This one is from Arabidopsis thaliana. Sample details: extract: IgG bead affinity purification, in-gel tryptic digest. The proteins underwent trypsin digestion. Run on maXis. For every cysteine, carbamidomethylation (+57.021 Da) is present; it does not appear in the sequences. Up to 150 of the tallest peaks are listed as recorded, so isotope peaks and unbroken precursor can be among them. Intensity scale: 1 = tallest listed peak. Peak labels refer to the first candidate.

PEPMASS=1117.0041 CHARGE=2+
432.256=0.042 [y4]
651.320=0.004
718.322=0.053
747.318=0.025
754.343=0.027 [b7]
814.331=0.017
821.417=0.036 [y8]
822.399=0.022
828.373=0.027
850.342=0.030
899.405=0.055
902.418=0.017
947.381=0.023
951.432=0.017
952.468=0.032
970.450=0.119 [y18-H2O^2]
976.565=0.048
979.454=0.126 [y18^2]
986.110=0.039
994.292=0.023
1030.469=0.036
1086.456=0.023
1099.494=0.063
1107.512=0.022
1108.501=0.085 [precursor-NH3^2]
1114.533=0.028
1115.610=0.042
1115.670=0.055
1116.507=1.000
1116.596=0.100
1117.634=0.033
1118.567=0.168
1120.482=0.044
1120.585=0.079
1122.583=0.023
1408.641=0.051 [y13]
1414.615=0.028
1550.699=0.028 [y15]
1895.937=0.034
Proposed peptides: {"SSTPFYAANENTESSNTIGSR": "90%"}
Modifications: none
Precursor error: +0.3 ppm
Cleavages seen: 6 of 20
Observed mass: 2231.994 Da
Residues the ladder does not order: S1-T3, P4-Y6, N9-E13, S14-T17, I18-R21